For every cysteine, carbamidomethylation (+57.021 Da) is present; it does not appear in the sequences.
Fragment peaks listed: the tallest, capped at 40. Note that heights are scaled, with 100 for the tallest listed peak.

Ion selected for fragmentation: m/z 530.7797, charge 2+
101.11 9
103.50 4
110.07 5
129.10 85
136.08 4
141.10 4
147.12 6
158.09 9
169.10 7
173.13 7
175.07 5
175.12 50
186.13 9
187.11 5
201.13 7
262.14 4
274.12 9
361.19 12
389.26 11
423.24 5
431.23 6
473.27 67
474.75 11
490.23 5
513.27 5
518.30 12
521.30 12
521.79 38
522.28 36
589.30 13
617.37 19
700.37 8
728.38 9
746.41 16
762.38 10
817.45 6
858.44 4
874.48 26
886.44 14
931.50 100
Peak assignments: 175.12 (y1), 361.19 (y3), 490.23 (y4), 589.30 (y5), 473.27 (y8^2), 700.37 (b6), 886.44 (b8), 158.09 (y1-NH3), 728.38 (y6-NH3), 175.07 (a2), 858.44 (a8)
Proposed sequence: DSLRVEGER (prob. 99%)
PTMs: none
Formula: C42H73N15O17
Calculated mass: 1059.5309 Da
Bond coverage: 5 of 8
From protein: Chromosome partition protein Smc (smc, A0A2X0QQ28)
Taxon: Brochothrix thermosphacta
Observed mass: 1059.545 Da

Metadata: Experimental condition: material: bacterial cells; medium: meat simulation medium; time: exponential growth phase. The peptides result from digestion with trypsin. Precursors were fragmented using HCD; instrument: Q Exactive HF-X.